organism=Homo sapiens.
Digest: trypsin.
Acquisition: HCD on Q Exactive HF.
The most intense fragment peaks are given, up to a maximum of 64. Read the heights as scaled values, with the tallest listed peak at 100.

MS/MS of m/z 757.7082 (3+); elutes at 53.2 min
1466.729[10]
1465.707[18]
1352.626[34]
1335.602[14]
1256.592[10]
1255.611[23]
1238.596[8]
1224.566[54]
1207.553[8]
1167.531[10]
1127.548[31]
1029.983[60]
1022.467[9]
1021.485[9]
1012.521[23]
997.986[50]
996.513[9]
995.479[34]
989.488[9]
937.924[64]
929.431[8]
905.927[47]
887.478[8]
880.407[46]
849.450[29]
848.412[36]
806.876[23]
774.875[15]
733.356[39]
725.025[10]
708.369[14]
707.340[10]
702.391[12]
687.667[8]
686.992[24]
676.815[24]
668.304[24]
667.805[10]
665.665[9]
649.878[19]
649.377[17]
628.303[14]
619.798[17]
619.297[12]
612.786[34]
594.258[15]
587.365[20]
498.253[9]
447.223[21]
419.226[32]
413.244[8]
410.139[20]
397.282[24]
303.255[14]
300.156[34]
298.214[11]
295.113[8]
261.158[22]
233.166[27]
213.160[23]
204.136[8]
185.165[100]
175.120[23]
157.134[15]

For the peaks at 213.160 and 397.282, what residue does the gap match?
A gap of 184.122 fits lysine (K) with propionylation, residue mass 184.121.

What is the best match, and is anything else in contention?
VIK[Propionyl]DFM[Oxidation]IQGGDFTRGDGTGGK
Certainty: 90%

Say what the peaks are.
{"a2": 185.165, "y2": 204.136, "b2": 213.160, "y3": 261.158, "internal-FM[Oxidation]": 295.113, "internal-IK[Propionyl]": 298.214, "internal-K[Propionyl]D": 300.156, "b3": 397.282, "internal-DFM[Oxidation]": 410.139, "internal-IK[Propionyl]D": 413.244, "y5": 419.226, "internal-K[Propionyl]DF": 447.223, "y10²⁺": 498.253, "internal-K[Propionyl]DFM[Oxidation]": 594.258, "y13²⁺": 612.786, "y14-H2O²⁺": 667.805, "y14-NH3²⁺": 668.304, "y14²⁺": 676.815, "y19³⁺": 686.992, "y15²⁺": 733.356, "y16-CH4SO²⁺": 774.875, "y16²⁺": 806.876, "y17-CH4SO²⁺": 848.412, "y17²⁺": 880.407, "y18-CH4SO²⁺": 905.927, "y18²⁺": 937.924, "y19-CH4SO²⁺": 997.986, "y19²⁺": 1029.983, "y12": 1167.531, "y13": 1224.566, "y14-NH3": 1335.602, "y14": 1352.626, "y15": 1465.707}